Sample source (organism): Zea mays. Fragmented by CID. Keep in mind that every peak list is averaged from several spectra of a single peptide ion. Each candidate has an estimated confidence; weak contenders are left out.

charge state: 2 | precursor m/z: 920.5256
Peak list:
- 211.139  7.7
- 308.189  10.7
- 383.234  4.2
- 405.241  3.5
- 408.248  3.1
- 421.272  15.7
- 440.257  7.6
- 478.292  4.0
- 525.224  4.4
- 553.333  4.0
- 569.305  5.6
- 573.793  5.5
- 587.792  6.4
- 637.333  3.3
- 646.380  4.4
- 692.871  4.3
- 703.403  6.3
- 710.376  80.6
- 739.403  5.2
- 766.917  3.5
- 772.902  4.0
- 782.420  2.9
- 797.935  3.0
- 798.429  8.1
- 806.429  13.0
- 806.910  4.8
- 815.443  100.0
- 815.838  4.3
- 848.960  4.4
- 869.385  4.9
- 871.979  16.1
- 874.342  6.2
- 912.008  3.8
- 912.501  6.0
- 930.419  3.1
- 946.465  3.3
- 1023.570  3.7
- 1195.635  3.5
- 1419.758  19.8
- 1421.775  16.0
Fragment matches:
* 383.234 = y3 +HVK
* 440.257 = y4 +G
* 553.333 = y5 +L
* 782.420 = y7 +TQ
* 1023.570 = y9 +QI
* 569.305 = y10 2+ +N
* 1419.758 = y14
* 710.376 = y14 2+
* 766.917 = y15 2+ +I
* 815.443 = y16 2+ +P
* 871.979 = y17 2+ +I
* 211.139 = b2 +PI
* 308.189 = b3 +P
* 421.272 = b4 +I
* 646.380 = b7 +PGA
* 703.403 = b8 +G
* 797.935 = b16 2+
* 806.429 = y16-H2O 2+
* 806.910 = y16-NH3 2+
* 912.008 = p-NH3 2+
* 525.224 = internal-PGAGNQ
* 912.501 = p-NH3 2+ M+1
Match: PIPIPGAGNQITQLGHVK
How sure: near certain
Theoretical neutral mass: 1839.0367 Da | Order not shown by the fragments: P5-A7, Q10-I11, T12-Q13, V17-K18